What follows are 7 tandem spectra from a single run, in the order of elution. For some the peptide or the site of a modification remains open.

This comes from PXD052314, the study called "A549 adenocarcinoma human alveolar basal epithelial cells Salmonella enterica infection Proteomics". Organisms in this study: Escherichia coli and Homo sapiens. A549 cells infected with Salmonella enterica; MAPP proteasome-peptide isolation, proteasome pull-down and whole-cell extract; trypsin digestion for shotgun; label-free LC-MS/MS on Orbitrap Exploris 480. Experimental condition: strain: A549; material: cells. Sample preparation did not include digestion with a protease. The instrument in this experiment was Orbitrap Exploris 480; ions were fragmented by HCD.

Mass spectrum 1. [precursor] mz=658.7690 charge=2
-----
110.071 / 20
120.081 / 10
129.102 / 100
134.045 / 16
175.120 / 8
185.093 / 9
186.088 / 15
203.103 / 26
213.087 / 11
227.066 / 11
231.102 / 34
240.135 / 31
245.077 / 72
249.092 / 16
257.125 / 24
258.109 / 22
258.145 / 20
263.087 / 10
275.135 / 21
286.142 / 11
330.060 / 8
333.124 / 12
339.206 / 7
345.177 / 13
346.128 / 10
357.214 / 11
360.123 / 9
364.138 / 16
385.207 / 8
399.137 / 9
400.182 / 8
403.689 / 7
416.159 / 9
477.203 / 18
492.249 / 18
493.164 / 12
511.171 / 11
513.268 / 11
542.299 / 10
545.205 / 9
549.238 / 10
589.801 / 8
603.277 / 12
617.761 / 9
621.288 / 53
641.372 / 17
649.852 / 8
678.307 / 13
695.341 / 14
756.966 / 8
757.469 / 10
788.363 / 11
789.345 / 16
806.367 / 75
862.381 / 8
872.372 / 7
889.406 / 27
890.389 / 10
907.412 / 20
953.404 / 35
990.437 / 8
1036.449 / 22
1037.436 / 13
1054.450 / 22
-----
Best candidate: KESFEGQM(+15.99)TED (prob. 0.99)
PTMs: oxidation on M8
Precursor mass error: -0.3 ppm
Intensity explained: 52%
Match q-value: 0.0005
Source protein: Proteasome subunit alpha type-2 (PSMA2, P25787)
Position in protein: 196-206
Stretches of unproven order: K1-E2
Peak labels:
immonium F	120.08
y1	134.05
internal GQ	186.09
b2-H2O	240.14
y2-H2O	245.08
internal M(+15.99)T	249.09
b2	258.15
y2	263.09
internal GQM(+15.99)	333.12
b3	345.18
y3-H2O	346.13
y3	364.14
b7++	403.69
b8++	477.20
b4	492.25
y4-H2O	493.16
y4	511.17
b5-H2O	603.28
b5	621.29
b6	678.31
b7-H2O	788.36
b7-NH3	789.35
b7	806.37
b8-CH4SO	889.41
b8	953.40
b9-H2O	1036.45
b9	1054.45

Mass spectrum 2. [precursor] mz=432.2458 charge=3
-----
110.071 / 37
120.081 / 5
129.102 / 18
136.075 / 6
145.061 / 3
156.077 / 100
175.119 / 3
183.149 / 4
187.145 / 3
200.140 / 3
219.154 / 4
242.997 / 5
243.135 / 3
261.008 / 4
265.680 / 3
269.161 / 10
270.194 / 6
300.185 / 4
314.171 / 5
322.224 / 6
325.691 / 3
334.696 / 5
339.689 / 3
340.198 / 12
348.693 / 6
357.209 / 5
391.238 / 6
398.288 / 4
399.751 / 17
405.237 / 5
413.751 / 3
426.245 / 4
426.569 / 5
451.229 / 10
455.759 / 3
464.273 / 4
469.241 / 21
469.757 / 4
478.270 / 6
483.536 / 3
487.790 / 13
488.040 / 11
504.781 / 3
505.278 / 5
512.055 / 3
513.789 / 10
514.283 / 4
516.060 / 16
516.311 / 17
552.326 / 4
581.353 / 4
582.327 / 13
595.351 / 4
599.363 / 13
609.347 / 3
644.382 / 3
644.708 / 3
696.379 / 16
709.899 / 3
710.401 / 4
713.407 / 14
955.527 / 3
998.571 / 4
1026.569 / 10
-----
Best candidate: RLKGSGNLEAIH (prob. 0.99)
PTMs: none
Precursor mass error: +0.2 ppm
Intensity explained: 61%
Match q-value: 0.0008
Source protein: T-complex protein 1 subunit beta (CCT2, P78371)
Position in protein: 189-200
Stretches of unproven order: R1-L2, G4-G6
Peak labels:
immonium H	110.07
internal GS	145.06
y1	156.08
b4-H2O++	219.15
internal LE	243.14
y2	269.16
b2	270.19
b6++	300.19
internal LEA	314.17
y3	340.20
b7++	357.21
b3	398.29
b8-NH3++	405.24
b8++	413.75
precursor-H2O+++	426.25
precursor-NH3+++	426.57
y4-H2O	451.23
y4	469.24
b9-NH3++	469.76
b9++	478.27
b10-H2O++	504.78
b10-NH3++	505.28
b10++	513.79
b6-H2O	581.35
y5	582.33
b6	599.36
b7	713.41
b9	955.53
a10	998.57
b10	1026.57

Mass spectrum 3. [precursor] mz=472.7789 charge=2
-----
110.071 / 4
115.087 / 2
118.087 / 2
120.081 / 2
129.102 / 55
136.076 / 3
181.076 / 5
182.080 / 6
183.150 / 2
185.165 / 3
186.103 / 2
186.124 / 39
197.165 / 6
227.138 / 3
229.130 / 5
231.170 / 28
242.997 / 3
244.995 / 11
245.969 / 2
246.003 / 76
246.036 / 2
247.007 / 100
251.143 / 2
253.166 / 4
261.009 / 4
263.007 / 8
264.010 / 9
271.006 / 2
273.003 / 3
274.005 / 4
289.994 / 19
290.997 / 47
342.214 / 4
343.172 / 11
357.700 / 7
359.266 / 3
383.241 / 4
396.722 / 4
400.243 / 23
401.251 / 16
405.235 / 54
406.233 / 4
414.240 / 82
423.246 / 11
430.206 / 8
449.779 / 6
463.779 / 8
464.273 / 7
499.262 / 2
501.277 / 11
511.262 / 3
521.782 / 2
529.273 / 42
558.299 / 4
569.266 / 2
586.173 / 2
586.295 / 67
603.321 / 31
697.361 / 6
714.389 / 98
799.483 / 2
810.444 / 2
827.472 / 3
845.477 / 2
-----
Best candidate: RADSVGKLV (prob. 0.99)
PTMs: none
Precursor mass error: -1.9 ppm
Intensity explained: 49%
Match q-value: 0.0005
Source protein: DNA replication licensing factor MCM7 (MCM7, P33993)
Position in protein: 153-161
Stretches of unproven order: R1-D3
Peak labels:
y1	118.09
internal GK	186.12
y2	231.17
b3	343.17
b7++	357.70
y3	359.27
b8-H2O++	405.24
b8++	414.24
b4	430.21
precursor-H2O++	463.78
a5	501.28
b5-H2O	511.26
b5	529.27
a6	558.30
b6-NH3	569.27
b6	586.30
b7-NH3	697.36
b7	714.39
a8	799.48
b8-NH3	810.44
b8	827.47

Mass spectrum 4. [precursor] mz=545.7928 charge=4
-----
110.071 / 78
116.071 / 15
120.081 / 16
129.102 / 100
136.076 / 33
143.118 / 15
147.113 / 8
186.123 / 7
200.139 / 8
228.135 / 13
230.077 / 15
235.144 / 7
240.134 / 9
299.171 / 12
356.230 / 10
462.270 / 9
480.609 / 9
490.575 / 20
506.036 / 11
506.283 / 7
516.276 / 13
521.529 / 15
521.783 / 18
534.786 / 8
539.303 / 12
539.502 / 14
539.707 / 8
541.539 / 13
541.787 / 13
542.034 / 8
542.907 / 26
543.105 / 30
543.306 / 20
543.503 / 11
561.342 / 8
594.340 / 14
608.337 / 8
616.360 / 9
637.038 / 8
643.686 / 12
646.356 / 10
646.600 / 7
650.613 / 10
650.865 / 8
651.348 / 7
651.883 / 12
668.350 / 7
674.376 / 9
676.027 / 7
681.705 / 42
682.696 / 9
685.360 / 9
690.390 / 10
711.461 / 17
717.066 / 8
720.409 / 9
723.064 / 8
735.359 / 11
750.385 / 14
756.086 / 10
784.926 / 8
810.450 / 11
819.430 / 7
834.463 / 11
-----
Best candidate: HNVRQTSMFPRDPKRLTP (prob. 0.60)
Peak labels:
immonium H	110.07
y1	116.07
immonium F	120.08
y4-NH3++	235.14
y6++	356.23
b12+++	490.58
precursor-NH3++++	541.54
precursor-NH3++++ 13C	541.79
precursor-NH3++++ 13C2	542.03
internal PRDPK	594.34
y16+++	643.69
y17+++	681.71
b12++	735.36

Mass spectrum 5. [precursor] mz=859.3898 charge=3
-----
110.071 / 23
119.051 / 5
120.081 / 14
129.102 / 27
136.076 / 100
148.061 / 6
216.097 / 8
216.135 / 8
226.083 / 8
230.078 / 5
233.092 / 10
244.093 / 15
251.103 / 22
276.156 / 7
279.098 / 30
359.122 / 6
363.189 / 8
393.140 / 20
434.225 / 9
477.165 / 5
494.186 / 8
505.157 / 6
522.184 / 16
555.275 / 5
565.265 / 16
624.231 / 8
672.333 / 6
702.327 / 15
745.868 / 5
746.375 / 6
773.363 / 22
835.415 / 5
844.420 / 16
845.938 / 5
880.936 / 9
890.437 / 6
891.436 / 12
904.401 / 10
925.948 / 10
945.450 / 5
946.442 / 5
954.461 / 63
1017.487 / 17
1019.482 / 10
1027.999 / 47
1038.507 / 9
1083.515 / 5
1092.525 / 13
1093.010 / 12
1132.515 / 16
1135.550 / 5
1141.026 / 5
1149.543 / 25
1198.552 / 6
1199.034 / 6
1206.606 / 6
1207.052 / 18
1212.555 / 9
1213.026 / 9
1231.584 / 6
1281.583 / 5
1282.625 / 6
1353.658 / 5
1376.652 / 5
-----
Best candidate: YDNEFGYSNRVVDLMAHMASKE (prob. 0.99)
PTMs: none
Precursor mass error: +0.2 ppm
Intensity explained: 76%
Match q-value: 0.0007
Source protein: Glyceraldehyde-3-phosphate dehydrogenase (GAPDH, P04406)
Position in protein: 314-335
Stretches of unproven order: S8-V11
Peak labels:
immonium H	110.07
immonium F	120.08
immonium Y	136.08
y1	148.06
internal NE-CO	216.10
internal SK	216.14
internal NE-H2O	226.08
internal DN	230.08
internal NE	244.09
a2	251.10
y2	276.16
b2	279.10
internal DNE	359.12
y3	363.19
b3	393.14
y4	434.23
a4	494.19
b4-NH3	505.16
b4	522.18
y5	565.27
y6	702.33
y7	773.36
y15-H2O++	835.42
y15++	844.42
y8	904.40
y16++	925.95
y17-H2O++	945.45
y17++	954.46
y9	1017.49
y18-NH3++	1019.48
y18++	1028.00
y19-H2O++	1083.52
y19++	1092.53
y10	1132.52
y20-NH3++	1141.03
y20++	1149.54
y21++	1207.05
y11	1231.58

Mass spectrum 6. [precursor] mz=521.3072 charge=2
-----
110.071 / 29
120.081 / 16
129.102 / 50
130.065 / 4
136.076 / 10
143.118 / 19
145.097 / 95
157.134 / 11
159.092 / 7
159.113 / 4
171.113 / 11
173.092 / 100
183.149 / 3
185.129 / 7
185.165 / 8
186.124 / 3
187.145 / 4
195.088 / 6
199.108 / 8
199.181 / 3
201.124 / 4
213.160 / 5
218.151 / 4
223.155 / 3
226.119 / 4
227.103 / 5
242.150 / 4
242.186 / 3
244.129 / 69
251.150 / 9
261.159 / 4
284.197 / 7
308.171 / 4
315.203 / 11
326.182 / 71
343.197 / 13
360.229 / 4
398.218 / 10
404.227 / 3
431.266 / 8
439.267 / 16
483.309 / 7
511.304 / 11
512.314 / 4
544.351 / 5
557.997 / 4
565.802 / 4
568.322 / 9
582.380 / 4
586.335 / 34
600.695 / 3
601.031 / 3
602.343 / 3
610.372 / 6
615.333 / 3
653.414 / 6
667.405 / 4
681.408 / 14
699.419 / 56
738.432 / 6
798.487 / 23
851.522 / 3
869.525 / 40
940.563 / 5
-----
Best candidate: TAAVIFLHGL (prob. 0.99)
PTMs: none
Precursor mass error: -1.9 ppm
Intensity explained: 74%
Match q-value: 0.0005
Stretches of unproven order: H8-L10
Peak labels:
immonium H	110.07
immonium F	120.08
a2	145.10
y2-H2O	171.11
b2	173.09
internal VI-CO	185.17
internal HG	195.09
internal VI	213.16
internal LH-CO	223.16
b3-H2O	226.12
internal AAV	242.15
b3	244.13
internal LH	251.15
internal IF	261.16
internal AVI	284.20
y3-H2O	308.17
a4	315.20
y3	326.18
b4	343.20
internal VIF	360.23
internal FLH	398.22
internal AVIF	431.27
y4	439.27
internal IFLH	511.30
y5	586.34
y6	699.42
y7	798.49
y8	869.53
y9	940.56

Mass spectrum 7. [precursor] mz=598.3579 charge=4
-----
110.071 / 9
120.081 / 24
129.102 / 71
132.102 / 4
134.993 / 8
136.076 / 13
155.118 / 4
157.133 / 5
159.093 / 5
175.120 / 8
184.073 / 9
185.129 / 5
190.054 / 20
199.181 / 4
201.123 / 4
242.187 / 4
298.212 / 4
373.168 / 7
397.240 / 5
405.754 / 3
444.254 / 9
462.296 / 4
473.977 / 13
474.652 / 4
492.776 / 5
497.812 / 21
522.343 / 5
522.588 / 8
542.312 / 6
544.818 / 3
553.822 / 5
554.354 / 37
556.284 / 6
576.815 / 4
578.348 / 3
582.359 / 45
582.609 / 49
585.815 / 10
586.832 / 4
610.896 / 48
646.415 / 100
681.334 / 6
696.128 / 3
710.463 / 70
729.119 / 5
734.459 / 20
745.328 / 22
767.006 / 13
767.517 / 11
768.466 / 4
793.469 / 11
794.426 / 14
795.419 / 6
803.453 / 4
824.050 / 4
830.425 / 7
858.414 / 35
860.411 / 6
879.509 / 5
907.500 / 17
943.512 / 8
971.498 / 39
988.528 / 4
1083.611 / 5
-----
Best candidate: (+42.01)-M(+15.99)DGRVQLIKALLALPIRPATR (prob. 0.99)
PTMs: acetylation on the N-terminus and oxidation on M1
Precursor mass error: +1.4 ppm
Intensity explained: 70%
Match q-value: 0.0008
Source protein: Retrotransposon Gag-like protein 8C (RTL8C, A6ZKI3)
Position in protein: 1-21
Stretches of unproven order: G3-Q6, P15-R17, P18-T20
Peak labels:
internal AL-CO	157.13
y1	175.12
internal AL	185.13
b1	190.05
internal IK	242.19
internal ALL	298.21
b6++	373.17
y7-NH3++	397.24
y7++	405.75
y4	444.25
y8++	462.30
y13+++	473.98
y9++	497.81
y19++++	522.34
y10++	554.35
b10-H2O++	576.82
precursor-CH4SO++++	582.36
precursor-CH4SO++++ 13C	582.61
b10++	585.82
y11++	610.90
y12++	646.42
b6-CH4SO	681.33
y13++	710.46
y20+++	734.46
b6	745.33
y14++	767.01
y7-NH3	793.47
a7	830.43
b7	858.41
b8-CH4SO	907.50
b8	971.50